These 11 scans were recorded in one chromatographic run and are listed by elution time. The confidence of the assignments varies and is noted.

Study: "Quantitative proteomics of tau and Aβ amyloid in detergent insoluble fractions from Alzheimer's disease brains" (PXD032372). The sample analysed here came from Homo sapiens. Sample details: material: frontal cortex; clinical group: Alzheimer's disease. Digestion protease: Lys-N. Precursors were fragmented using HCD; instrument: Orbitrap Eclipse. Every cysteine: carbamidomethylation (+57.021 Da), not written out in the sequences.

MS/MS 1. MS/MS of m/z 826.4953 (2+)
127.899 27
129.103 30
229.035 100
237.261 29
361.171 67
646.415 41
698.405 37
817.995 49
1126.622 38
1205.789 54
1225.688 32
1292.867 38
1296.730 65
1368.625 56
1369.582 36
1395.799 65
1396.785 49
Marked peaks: 361.171: y(4) | 1395.799: y(14) | 1296.730: y(13) | 646.415: b(12)^2 | 1126.622: y(11) | 698.405: y(14)^2 | 1225.688: y(12)
Proposed sequence: KKVAVVRTPPKSPSSA
P(correct): 90%
Molecular formula: C73H130N22O21

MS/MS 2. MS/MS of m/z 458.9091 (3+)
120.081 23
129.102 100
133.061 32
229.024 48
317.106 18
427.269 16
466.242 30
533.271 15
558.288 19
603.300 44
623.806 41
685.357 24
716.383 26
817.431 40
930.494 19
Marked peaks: 603.300: y(4) | 623.806: y(11)^2 | 817.431: y(6) | 466.242: y(3) | 716.383: y(5) | 558.288: b(6) | 317.106: int. SGGD
Proposed sequence: KSGGDLTLHYRQ
P(correct): 90%
Molecular formula: C59H95N19O19

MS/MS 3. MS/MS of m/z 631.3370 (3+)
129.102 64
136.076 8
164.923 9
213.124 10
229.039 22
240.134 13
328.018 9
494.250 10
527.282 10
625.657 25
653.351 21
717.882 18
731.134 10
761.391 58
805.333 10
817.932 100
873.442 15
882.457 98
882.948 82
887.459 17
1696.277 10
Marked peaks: 817.932: y(14)^2 | 882.457: y(15)^2 | 761.391: y(13)^2 | 625.657: precursor-NH3^3 | 653.351: y(11)^2 | 717.882: y(12)^2 | 887.459: y(8) | 873.442: y(15)-H2O^2 | 240.134: b(2)-H2O | 136.076: immonium Y
Proposed sequence: KELSEYVRNQQTIGAR
P(correct): 90%
Molecular formula: C80H134N26O27

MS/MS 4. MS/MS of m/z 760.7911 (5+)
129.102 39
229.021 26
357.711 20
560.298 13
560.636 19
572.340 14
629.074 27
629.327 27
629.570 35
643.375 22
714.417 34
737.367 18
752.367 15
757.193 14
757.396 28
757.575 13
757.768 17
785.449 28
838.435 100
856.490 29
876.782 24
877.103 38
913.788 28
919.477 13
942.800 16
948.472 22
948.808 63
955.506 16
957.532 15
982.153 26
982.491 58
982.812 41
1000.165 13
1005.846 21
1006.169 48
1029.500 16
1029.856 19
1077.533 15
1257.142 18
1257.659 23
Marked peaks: 838.435: y(22)^3 | 948.808: y(25)^3+i | 982.491: y(26)^3+i | 129.102: y(1)-H2O | 714.417: b(8) | 856.490: b(10) | 757.396: precursor-NH3^5 | 785.449: b(9) | 982.153: y(26)^3 | 876.782: y(23)^3 | 948.472: y(25)^3 | 643.375: b(7) | 1005.846: y(27)^3 | 357.711: b(8)^2 | 560.636: y(15)^3+i | 1257.142: y(22)^2 | 1029.500: y(28)^3 | 957.532: b(11) | 572.340: b(6) | 757.193: precursor-H2O^5 | 919.477: y(24)^3 | 560.298: y(15)^3
Proposed sequence: KVTTAAAAAATSQDPEQHLTELREPAPGTNQRQPSK
P(correct): 90%
Molecular formula: C159H263N51O57

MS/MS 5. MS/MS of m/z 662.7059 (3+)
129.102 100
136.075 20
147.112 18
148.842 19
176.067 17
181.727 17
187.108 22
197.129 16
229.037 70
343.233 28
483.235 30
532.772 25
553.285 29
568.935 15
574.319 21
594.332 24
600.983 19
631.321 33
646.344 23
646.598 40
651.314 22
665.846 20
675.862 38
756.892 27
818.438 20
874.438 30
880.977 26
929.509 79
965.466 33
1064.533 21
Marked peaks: 129.102: y(1)-H2O | 929.509: y(17)^2 | 553.285: b(10)^2 | 343.233: y(3) | 756.892: b(14)-H2O^2 | 880.977: y(16)^2 | 665.846: b(12)^2 | 147.112: y(1)
Proposed sequence: KPSEPRPSPEPQISIPVK
P(correct): 90%
Molecular formula: C89H148N24O27

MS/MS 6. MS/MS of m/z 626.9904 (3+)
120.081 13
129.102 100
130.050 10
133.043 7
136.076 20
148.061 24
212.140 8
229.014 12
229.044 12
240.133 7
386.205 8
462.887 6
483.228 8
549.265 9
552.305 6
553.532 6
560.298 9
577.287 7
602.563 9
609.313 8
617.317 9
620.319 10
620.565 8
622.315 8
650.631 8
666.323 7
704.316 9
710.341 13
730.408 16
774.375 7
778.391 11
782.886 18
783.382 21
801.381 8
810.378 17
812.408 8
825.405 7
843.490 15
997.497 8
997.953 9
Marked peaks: 148.061: y(1) | 783.382: y(14)^2+i | 782.886: y(14)^2 | 810.378: b(8)-H2O | 730.408: y(6) | 843.490: y(7) | 130.050: y(1)-H2O | 617.317: y(5) | 483.228: b(9)^2 | 774.375: y(14)-NH3^2
Proposed sequence: KSVPEDDGHALLAERIE
P(correct): 90%
Molecular formula: C80H131N23O29

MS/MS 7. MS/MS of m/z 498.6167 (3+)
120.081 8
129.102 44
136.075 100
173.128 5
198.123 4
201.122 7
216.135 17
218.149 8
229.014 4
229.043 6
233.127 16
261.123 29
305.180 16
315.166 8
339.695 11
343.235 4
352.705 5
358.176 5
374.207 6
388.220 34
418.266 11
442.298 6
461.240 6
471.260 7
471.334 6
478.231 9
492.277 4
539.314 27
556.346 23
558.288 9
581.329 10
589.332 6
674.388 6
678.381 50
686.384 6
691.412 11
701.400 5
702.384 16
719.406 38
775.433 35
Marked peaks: 136.075: immonium Y | 678.381: y(6) | 719.406: b(6) | 775.433: y(7) | 388.220: y(7)^2 | 261.123: int. YP | 539.314: b(5)-NH3 | 556.346: b(5) | 216.135: int. SK | 702.384: b(6)-NH3 | 305.180: y(3) | 233.127: int. YP-CO | 691.412: a(6) | 418.266: y(4) | 339.695: y(6)^2 | 581.329: y(5) | 558.288: int. PPYIS | 478.231: int. TVNY | 315.166: int. TVN | 218.149: y(2) | 201.122: y(2)-NH3 | 471.260: int. PPYI | 374.207: int. PYI | 686.384: int. PPYISK | 461.240: y(8)-NH3^2 | 442.298: b(4) | 589.332: int. PYISK | 701.400: b(6)-H2O | 358.176: int. YPP | 492.277: int. YISK | 343.235: b(3) | 198.123: int. SK-H2O
Proposed sequence: KITVNYPPYISKA
P(correct): 99%
Molecular formula: C71H112N16O19

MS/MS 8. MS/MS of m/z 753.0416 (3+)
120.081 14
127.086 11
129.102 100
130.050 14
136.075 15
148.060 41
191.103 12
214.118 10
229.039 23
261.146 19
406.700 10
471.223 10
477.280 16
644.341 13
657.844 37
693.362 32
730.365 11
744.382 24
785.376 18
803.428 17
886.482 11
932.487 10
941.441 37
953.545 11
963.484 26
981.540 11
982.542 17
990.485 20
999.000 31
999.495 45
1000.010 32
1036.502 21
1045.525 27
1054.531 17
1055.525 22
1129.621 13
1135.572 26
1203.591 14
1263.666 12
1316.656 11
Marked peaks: 999.495: b(18)^2+i | 148.060: y(1) | 941.441: b(8) | 999.000: b(18)^2 | 1045.525: y(9) | 963.484: b(17)^2 | 1055.525: b(19)^2 | 1036.502: b(9)-H2O | 990.485: b(18)-NH3^2 | 261.146: y(2) | 803.428: y(7) | 1054.531: b(9) | 1203.591: y(11) | 130.050: y(1)-H2O | 120.081: immonium F | 1316.656: y(12) | 406.700: b(7)^2 | 471.223: b(8)^2
Proposed sequence: KHQAFEAELSANQSRIDALE
P(correct): 90%
Molecular formula: C96H153N29O34

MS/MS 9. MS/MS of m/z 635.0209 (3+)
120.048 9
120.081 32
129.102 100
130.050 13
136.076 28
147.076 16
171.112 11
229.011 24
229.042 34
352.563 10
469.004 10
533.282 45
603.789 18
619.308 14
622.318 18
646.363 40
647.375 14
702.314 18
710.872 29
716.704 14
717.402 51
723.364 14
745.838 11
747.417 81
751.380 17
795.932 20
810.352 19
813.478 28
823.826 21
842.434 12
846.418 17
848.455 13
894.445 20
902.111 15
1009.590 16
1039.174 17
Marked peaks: 747.417: y(6) | 533.282: y(4)-H2O | 813.478: b(8) | 136.076: immonium Y | 795.932: y(14)^2 | 894.445: y(7) | 1009.590: b(10)
Proposed sequence: KLATQLTGPVM[+15.9949]PVRNVY
P(correct): 90%
Molecular formula: C85H143N23O24S

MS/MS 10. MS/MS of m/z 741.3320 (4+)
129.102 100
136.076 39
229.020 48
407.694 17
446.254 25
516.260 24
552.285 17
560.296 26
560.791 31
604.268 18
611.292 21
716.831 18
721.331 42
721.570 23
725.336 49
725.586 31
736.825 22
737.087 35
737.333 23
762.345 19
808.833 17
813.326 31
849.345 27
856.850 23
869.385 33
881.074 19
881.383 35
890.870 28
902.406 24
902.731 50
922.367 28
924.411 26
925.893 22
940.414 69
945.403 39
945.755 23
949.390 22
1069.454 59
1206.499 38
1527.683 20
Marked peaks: 940.414: y(7) | 1069.454: y(8) | 725.336: precursor-CH4SO^4 | 136.076: immonium Y | 945.403: y(23)^3 | 1206.499: y(9) | 737.087: precursor-NH3^4 | 869.385: y(6) | 725.586: precursor-CH4SO^4+i | 922.367: y(15)^2 | 560.296: b(9)^2 | 902.406: y(22)^3 | 516.260: b(8)-NH3^2 | 737.333: precursor-NH3^4+i | 856.850: y(14)^2 | 949.390: y(16)-NH3^2 | 736.825: precursor-H2O^4 | 611.292: y(4)
Proposed sequence: KEIRTQYEAMASSNM[+15.9949]HEAEEWYRS
P(correct): 70%
Other candidates: KEIRTQYEAM[+15.9949]ASSNMHEAEEWYRS (confidence 20%)
Positional isomers that this scan does not fully resolve.

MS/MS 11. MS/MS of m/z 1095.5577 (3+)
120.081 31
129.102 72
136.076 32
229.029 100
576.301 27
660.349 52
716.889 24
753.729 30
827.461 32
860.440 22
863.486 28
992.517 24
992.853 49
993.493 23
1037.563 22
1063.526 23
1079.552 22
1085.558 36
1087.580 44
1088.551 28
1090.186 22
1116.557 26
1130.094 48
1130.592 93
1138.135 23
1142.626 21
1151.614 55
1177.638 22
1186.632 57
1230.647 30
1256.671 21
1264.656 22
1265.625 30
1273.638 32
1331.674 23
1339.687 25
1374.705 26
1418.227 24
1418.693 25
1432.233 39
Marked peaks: 1130.592: b(21)^2+i | 1186.632: b(22)^2 | 1130.094: b(21)^2 | 1087.580: b(10) | 1085.558: b(20)-H2O^2 | 827.461: b(15)^2 | 136.076: immonium Y | 1374.705: b(26)^2 | 1177.638: b(22)-H2O^2 | 1264.656: b(24)-H2O^2
Proposed sequence: KTTVLAMDQVPRVTIAQGYDALSSMANIAGY
P(correct): 60%